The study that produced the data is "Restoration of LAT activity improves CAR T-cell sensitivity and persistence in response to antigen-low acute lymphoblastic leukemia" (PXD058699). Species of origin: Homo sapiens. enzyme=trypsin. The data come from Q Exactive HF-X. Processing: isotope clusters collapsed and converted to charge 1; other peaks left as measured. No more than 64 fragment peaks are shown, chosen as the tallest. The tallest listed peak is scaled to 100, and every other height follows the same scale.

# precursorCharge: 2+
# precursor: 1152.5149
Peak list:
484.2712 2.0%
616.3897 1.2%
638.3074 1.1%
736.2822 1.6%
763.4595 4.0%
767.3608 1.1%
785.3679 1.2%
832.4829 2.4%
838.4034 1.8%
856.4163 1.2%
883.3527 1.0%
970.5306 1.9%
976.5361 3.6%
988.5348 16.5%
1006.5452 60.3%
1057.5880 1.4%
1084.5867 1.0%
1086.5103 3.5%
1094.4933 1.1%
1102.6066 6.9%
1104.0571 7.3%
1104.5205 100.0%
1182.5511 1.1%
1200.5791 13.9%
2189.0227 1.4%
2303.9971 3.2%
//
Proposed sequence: GAAEEAELEDSDDEEKPVKQD
Conf.: uncertain
Observed mass: 2303.015 Da
Peak annotations: 2303.9971 is precursor